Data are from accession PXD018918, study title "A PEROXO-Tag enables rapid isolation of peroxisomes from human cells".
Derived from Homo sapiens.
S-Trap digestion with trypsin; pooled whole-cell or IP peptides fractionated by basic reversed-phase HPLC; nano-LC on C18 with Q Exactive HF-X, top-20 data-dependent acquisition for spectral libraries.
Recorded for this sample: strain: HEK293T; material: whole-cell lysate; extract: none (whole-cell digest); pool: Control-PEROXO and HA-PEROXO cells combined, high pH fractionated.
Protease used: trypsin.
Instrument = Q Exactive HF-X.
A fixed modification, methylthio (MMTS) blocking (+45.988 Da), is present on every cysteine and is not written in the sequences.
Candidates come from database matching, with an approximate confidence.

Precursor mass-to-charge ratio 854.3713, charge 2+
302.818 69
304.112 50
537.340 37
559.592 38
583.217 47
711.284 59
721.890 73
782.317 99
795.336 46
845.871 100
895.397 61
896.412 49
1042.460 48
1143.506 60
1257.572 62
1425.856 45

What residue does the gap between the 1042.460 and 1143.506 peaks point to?
Observed 101.046, residue mass 101.048, matched to threonine (T).

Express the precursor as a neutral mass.
Evaluating 2 × (m/z − 1.00728) gives 1706.728 Da.

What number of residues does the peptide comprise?
15 residues.

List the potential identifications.
TSDFNTFLAQEGCTK (confident, 99%)

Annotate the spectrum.
b3 = 304.11; y5 = 583.22; y6 = 711.28; y7 = 782.32; b7-H2O = 795.34; parent-NH3++ = 845.87; y8 = 895.40; y9 = 1042.46; y10 = 1143.51; y11 = 1257.57

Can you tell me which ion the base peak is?
The peak at m/z 845.871 is the ion parent-NH3++, which here means the whole peptide after loss of ammonia.

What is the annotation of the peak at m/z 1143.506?
The peak at m/z 1143.506 is y10: the last 10 residues (TFLAQEGCTK), charge 1+.

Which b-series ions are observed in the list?
b3.

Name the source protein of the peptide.
Cysteine and histidine-rich domain-containing protein 1 (CHORDC1, Q9UHD1), residues 199 to 213.